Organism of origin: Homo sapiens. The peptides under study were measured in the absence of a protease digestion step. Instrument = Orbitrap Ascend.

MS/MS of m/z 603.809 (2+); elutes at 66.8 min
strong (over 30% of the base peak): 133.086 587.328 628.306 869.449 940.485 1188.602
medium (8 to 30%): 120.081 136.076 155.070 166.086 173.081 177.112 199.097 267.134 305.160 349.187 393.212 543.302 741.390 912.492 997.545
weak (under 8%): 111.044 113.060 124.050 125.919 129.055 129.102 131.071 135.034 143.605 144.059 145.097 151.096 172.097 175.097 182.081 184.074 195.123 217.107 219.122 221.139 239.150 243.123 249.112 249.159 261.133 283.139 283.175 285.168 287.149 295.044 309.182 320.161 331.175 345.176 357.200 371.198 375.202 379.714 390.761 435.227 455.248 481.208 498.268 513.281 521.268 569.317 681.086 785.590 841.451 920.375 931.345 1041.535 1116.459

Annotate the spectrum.
166.09 (y1 +F); 267.13 (y2 +T); 285.17 (b2 +RQ); 513.28 (b4 +VE); 628.31 (b5 +D); 741.39 (b6 +L); 371.20 (b6²⁺); 869.45 (b7 +Q); 435.23 (b7²⁺); 940.49 (b8 +A); 1041.54 (b9 +T); 521.27 (b9²⁺); 320.16 (y3-H2O); 841.45 (a7); 912.49 (a8); 120.08 (imm(F))

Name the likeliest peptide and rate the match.
- RQVEDLQATF | 0.99